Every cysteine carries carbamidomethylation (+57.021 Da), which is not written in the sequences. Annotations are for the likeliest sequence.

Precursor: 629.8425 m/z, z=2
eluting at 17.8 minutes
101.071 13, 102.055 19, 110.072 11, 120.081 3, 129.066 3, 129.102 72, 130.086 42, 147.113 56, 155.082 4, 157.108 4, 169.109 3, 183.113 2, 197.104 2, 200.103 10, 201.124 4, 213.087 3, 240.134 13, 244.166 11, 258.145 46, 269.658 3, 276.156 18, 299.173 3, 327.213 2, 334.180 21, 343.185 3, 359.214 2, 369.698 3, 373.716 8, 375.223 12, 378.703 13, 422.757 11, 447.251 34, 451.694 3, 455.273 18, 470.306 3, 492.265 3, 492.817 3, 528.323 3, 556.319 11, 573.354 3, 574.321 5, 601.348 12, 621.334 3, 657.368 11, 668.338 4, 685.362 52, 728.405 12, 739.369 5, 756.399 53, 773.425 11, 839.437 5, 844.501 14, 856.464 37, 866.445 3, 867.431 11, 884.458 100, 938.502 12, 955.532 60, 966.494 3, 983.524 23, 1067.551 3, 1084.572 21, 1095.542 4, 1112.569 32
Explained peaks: b8 = 884.458, y1-H2O = 129.102, a9 = 955.532, y1 = 147.113, b7 = 756.399, b6 = 685.362, y2-H2O = 258.145, y1-NH3 = 130.086, a8 = 856.464, b10 = 1112.569, b9 = 983.524, y10-H2O = 1084.572, b6-H2O(2+) = 334.180, immonium E = 102.055, y2 = 276.156, b4 = 455.273, immonium Q = 101.071, b7(2+) = 378.703, y3 = 375.223, a7 = 728.405, a6 = 657.368, b5 = 556.319, b8-NH3 = 867.431, int(AQ) = 200.103, b7-NH3 = 739.369, y5 = 574.321, b10-NH3 = 1095.542, b6-NH3 = 668.338, int(GLQ) = 299.173, a5 = 528.323, b9(2+) = 492.265, b9-NH3 = 966.494, b8-H2O = 866.445, b5-H2O(2+) = 269.658, b7-H2O(2+) = 369.698, b6(2+) = 343.185, b2-NH3 = 197.104, b3 = 327.213
Candidate sequences:
#1 RGLQTEAQVEK, probability 0.99
Mods: none
Elemental formula: C52H91N17O19
Precursor error: +2.2 ppm
Source protein: CTTNBP2 N-terminal-like protein (Cttnbp2nl, Q99LJ0)
Protein positions: 227-237
Precursor neutral mass: 1257.670 Da

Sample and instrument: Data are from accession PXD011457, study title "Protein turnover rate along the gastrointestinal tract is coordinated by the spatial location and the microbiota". Biological source: Mus musculus. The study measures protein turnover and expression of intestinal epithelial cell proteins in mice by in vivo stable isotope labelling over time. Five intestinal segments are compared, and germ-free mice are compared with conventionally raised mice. Conditions of this sample: fraction: SAX fraction pH 11. Enzymatic digestion was performed using trypsin. Precursors were fragmented using HCD.